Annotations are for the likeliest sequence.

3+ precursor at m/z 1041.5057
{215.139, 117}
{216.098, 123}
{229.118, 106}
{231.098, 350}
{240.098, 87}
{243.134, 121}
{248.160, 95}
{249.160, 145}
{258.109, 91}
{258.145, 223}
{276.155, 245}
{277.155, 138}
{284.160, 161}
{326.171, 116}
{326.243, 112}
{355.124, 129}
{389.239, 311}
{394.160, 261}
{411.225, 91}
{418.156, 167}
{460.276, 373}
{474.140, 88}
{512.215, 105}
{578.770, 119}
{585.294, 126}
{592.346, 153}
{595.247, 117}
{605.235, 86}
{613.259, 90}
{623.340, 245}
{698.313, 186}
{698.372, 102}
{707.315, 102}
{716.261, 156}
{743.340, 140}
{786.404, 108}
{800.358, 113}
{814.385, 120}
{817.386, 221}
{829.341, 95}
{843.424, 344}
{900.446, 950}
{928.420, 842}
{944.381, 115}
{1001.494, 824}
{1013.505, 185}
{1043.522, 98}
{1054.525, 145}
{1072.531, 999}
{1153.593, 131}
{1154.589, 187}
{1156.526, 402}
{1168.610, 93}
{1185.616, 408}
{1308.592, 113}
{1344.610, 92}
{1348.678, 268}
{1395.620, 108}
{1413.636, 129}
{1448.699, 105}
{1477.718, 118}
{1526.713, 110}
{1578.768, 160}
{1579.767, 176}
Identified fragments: 276.16 y2 +EK, 389.24 y3 +L, 460.28 y4 +A, 623.34 y5 +Y, 786.40 y6 +Y, 843.42 y7 +G, 900.45 y8 +G, 1001.49 y9 +T, 1072.53 y10 +A, 1185.62 y11 +L, 1348.68 y12 +Y, 1477.72 y13 +E, 1578.77 y14 +T, 326.24 b3 +LVL, 592.35 b5 +EH, 743.34 b6 +C(+47.98), 800.36 b7 +G, 928.42 b8 +Q, 1156.53 b10 +ID, 578.77 b10(2+), 1344.61 b12 +ST, 258.15 y2-H2O, 1054.53 y10-H2O, 1413.64 b13-H2O, 707.32 b13-H2O(2+), 1526.71 b14-H2O, 814.39 b15-H2O(2+), 215.14 internal-IT, 216.10 internal-TGG, 229.12 internal-ID, 231.10 internal-TE, 243.13 internal-LE, 249.16 internal-YL-CO, 277.16 internal-YL, 394.16 internal-TEY, 474.14 internal-HC(+47.98)GQ, 1579.77 y14 isotope
Candidates:
1. LVLEHC(+47.98)GQIDSTSITEYLATGGYYALEK	90%
Modified residues: trioxidation on C6; Elemental formula: C137H212N32O49S; Calculated monoisotopic mass: 3121.4802 Da; Cleavages seen: 20 of 27; Protein match: NADH dehydrogenase (Quinone) (Cthe_0429, A3DCI8); Order not shown by the fragments: L1-L3, E4-H5, I9-D10, S11-T12, S13-I14, E27-K28

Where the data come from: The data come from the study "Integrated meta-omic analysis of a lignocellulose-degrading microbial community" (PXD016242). Sample details: organism: SEM1b microbial consortium (Ruminiclostridium thermocellum, Coprothermobacter proteolyticus, Methanothermobacter thermautotrophicus and others); material: cells from culture; medium: spruce cellulose medium; time: 23 h. Peptides were generated by digestion with trypsin. Fragmentation: HCD; instrument: Q Exactive.